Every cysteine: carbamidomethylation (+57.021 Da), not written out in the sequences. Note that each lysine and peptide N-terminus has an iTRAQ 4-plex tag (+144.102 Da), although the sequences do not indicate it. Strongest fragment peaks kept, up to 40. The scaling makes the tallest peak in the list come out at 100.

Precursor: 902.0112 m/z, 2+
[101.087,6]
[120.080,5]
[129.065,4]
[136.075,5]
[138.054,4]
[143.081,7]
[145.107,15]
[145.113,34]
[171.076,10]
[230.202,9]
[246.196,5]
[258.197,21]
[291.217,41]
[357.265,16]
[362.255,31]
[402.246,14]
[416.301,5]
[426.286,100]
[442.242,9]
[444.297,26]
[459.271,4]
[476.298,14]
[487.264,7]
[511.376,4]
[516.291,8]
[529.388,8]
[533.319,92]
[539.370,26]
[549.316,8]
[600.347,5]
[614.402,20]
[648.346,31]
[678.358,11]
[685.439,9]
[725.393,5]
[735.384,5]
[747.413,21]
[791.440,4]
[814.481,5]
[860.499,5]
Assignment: LVSIGAEEIVDGNAK
Confidence: almost certain, 99%
Formula: C73[13C]6H135N19[15N]2O26 | Calculated monoisotopic mass: 1802.0029 Da | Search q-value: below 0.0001 | Source protein: Alpha-actinin-4 (ACTN4, O43707) | Protein positions: 126-140 | Precursor neutral mass: 1802.008 Da | Stretches of unproven order: I4-G5
Marked peaks:
[101.087,6] = unassigned
[120.080,5] = unassigned
[129.065,4] = GA internal
[136.075,5] = unassigned
[138.054,4] = unassigned
[143.081,7] = unassigned
[145.107,15] = unassigned
[145.113,34] = unassigned
[171.076,10] = unassigned
[230.202,9] = a1
[246.196,5] = unassigned
[258.197,21] = b1
[291.217,41] = y1
[357.265,16] = b2
[362.255,31] = y2
[402.246,14] = unassigned
[416.301,5] = a3
[426.286,100] = b3-H2O
[442.242,9] = unassigned
[444.297,26] = b3
[459.271,4] = y3-NH3
[476.298,14] = y3
[487.264,7] = unassigned
[511.376,4] = unassigned
[516.291,8] = y4-NH3
[529.388,8] = unassigned
[533.319,92] = y4
[539.370,26] = b4-H2O
[549.316,8] = unassigned
[600.347,5] = unassigned
[614.402,20] = b5
[648.346,31] = y5
[678.358,11] = unassigned
[685.439,9] = b6
[725.393,5] = unassigned
[735.384,5] = unassigned
[747.413,21] = y6
[791.440,4] = unassigned
[814.481,5] = b7
[860.499,5] = y7

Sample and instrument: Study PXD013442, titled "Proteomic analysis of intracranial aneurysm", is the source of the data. The sample was sourced from Homo sapiens. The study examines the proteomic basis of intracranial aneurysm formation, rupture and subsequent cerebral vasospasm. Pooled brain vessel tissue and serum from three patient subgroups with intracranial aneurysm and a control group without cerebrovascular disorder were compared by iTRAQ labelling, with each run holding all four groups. Proteins were subjected to digestion with trypsin. Acquisition: HCD on LTQ Orbitrap.